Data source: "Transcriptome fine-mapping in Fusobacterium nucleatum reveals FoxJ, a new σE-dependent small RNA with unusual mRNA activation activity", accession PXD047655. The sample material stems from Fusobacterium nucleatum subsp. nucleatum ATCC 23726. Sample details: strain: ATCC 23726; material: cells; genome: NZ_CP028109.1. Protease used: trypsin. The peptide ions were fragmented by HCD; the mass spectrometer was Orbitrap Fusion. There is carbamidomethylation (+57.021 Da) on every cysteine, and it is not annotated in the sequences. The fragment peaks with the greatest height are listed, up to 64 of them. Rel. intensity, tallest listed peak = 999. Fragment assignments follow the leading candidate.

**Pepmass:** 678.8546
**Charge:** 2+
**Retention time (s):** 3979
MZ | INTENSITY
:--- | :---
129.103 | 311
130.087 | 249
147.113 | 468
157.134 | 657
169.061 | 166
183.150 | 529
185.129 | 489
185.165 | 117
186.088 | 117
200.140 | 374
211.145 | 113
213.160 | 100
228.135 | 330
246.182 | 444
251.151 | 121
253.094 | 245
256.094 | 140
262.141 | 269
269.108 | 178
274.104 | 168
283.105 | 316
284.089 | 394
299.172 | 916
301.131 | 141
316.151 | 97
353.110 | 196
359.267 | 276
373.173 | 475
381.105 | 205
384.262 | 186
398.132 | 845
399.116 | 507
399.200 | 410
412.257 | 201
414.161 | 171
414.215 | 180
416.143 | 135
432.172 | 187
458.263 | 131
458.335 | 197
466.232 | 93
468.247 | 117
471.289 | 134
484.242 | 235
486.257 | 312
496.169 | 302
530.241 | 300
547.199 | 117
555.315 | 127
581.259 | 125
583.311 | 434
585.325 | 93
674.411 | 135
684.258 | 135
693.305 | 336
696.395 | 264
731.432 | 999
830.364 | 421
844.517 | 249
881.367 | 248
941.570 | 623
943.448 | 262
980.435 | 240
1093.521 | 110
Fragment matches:
m/z 147.113: y1 +K
m/z 246.182: y2 +V
m/z 359.267: y3 +I
m/z 458.335: y4 +V
m/z 674.411: y6 +SE
m/z 731.432: y7 +G
m/z 844.517: y8 +I
m/z 941.570: y9 +P
m/z 471.289: y9^2
m/z 186.088: b2 +QG
m/z 416.143: b4 +DD
m/z 129.103: y1-18
m/z 130.087: y1-17
m/z 169.061: b2-17
m/z 283.105: b3-18
m/z 284.089: b3-17
m/z 398.132: b4-18
m/z 399.116: b4-17
m/z 496.169: b5-17
m/z 881.367: b9-18
m/z 980.435: b10-18
m/z 1093.521: b11-18
m/z 256.094: internal GSE-18
m/z 274.104: internal GSE
m/z 316.151: internal SEV
m/z 373.173: internal GSEV
m/z 484.242: internal PIGSE
m/z 583.311: internal PIGSEV
Proposed sequence: QGDDPIGSEVIVK
Confidence in the match: very strong
Elemental formula: C58H97N15O22 | Mass error: +1.0 ppm | Share of listed intensity explained: 50% | Backbone bonds with an ion: 9 of 12 | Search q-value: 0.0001 | Protein's organism: Fusobacterium nucleatum | Precursor neutral mass: 1355.695 Da | Order not fixed by the main ion series: Q1-G2, S8-E9
Apparently also in the isolation window: ALNIIHYMHDK (2+, m/z 677.85): b2 185.129, y2 262.141, b3 299.172, y3 399.200, b4 412.257, y4 530.241, y5 693.305, y6 830.364, y7 943.448